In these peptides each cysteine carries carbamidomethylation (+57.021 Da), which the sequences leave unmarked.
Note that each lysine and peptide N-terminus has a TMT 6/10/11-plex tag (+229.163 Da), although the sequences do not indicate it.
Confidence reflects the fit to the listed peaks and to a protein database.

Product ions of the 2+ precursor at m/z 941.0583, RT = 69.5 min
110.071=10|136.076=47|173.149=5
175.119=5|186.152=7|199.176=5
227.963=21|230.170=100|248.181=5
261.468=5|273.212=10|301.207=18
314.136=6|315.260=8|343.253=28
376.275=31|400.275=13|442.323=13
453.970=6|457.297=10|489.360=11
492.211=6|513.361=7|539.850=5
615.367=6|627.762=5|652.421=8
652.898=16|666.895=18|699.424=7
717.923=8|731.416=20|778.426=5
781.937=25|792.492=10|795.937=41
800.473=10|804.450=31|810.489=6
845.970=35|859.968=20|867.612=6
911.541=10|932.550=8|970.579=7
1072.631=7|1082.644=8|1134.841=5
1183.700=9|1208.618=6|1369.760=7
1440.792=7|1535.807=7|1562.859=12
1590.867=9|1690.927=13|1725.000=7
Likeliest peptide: LVAGETVATGTYLK
Confidence: 99%
Mods: only the fixed ones
Theoretical neutral mass: 1880.1025 Da
Precursor mass error: -0.2 ppm
Explained intensity: 39%
Protein's organism: Drosophila melanogaster
Cleavage: one end was not made by the enzyme
Residues the ladder does not order: G4-E5, V7-A8, G10-T11
Assignments: Imm-Y at 136.08 | whole tag at 230.17 | a1 at 315.26 | b1 at 343.25 | y1 at 376.28 | b2 at 442.32 | y2 at 489.36 | b3 at 513.36 | y3 at 652.42 | b5 at 699.42 | b6 at 800.47 | y5 at 810.49 | y6 at 911.54 | precursor-NH3^2 at 932.55 | b8 at 970.58

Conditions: The analysed material came from Drosophila melanogaster. Experimental condition: material: embryos; time: 18-24 h after egg laying; extract: anti-HA immunoprecipitation; mixed conditions: BRWD3-HA IP and Oregon-R control IP, 3 replicates each. Proteolysis: trypsin. MS instrument: Orbitrap Fusion | fragmentation: HCD.